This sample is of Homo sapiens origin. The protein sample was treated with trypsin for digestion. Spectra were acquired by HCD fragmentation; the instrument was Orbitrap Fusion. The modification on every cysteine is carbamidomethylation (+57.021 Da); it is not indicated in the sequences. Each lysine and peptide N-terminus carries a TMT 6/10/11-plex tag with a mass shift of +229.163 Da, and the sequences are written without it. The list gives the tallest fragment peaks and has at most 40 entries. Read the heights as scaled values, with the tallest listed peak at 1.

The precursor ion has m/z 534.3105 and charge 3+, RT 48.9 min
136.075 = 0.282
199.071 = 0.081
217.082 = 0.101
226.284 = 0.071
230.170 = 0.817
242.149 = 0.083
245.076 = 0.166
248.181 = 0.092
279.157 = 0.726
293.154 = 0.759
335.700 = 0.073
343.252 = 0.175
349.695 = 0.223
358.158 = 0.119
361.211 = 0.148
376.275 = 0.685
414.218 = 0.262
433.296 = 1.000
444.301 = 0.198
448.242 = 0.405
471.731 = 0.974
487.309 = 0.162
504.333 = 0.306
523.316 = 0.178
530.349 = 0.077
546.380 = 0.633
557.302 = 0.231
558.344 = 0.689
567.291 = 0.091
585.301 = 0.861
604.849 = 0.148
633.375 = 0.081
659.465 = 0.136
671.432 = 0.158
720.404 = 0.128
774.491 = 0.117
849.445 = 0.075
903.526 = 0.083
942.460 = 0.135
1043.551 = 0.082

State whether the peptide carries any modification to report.
No modification to report.

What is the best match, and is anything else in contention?
MSHLEDILGK 99%

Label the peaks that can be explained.
int(ED-CO) (217.08), cleaved tag (230.17), int(ED) (245.08), b3++ (293.15), b4++ (349.70), int(LED) (358.16), b1 (361.21), y1 (376.28), b5++ (414.22), y2 (433.30), b2 (448.24), b6++ (471.73), y3 (546.38), a3 (557.30), b3-H2O (567.29), b3 (585.30), y4 (659.47), y5 (774.49), y6 (903.53), b6 (942.46)

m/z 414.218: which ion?
The identity of the m/z 414.218 peak is b5++: the first 5 residues (MSHLE), charge 2+.

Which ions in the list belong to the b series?
b1, b2, b3, b4, b5 and b6.

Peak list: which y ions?
y1, y2, y3, y4, y5 and y6.